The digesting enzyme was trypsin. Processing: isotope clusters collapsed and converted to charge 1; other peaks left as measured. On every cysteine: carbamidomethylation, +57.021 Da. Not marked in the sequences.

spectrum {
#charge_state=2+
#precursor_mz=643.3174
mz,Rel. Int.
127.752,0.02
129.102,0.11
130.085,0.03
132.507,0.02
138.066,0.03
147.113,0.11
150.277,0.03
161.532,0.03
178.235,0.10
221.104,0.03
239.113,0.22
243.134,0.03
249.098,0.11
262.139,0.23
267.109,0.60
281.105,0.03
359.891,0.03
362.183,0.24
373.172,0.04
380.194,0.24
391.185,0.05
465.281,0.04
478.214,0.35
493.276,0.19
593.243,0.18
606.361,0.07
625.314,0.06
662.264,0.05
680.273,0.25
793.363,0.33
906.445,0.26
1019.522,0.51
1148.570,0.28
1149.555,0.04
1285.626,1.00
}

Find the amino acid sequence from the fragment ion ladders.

The neutral mass is 1284.620 Da for the 2+ precursor at m/z 643.3174.

Here is the y series, read from the C-terminus and starting from water plus a proton (19.018):
y1 147.113: +128.095 = K
y2 262.139: +115.026 = D
y3 391.185: +129.046 = E
y4 478.214: +87.029 = S
y5 593.243: +115.029 = a gap consistent with D
y6 680.273: +87.030 = S
y7 793.363: +113.090 = L/I
y8 906.445: +113.082 = L/I
y9 1019.522: +113.077 = L/I
y10 1148.570: +129.048 = E
Last y ion to whole peptide (MH+): 137.06 = H

b ladder from the N-terminus, baseline proton = 1.007:
b2 267.109: +266.102 = a gap that fits E + H (order open)
b3 380.194: +113.085 = L/I
b4 493.276: +113.082 = L/I
b5 606.361: +113.085 = L/I

Combined: HELLLS[115.029 Da]SEDK. These steps give only the mass of each gap. L = Leu or Ile.

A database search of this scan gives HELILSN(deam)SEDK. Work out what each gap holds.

N(deam) accounts for the 115.029 gap (calc. 115.027).
Peptide mass: 1284.620 Da (calculated).

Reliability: 99%
Fragment assignments: 129.102 is y1-H2O; 130.085 is y1-NH3; 147.113 is y1; 239.113 is a2; 243.134 is EL internal; 249.098 is b2-H2O; 262.139 is y2; 267.109 is b2; 362.183 is b3-H2O; 373.172 is y3-H2O; 380.194 is b3; 391.185 is y3; 465.281 is a4; 478.214 is y4; 493.276 is b4; 593.243 is y5; 606.361 is b5; 662.264 is y6-H2O; 680.273 is y6; 793.363 is y7; 906.445 is y8; 1019.522 is y9; 1148.570 is y10; 1285.626 is precursor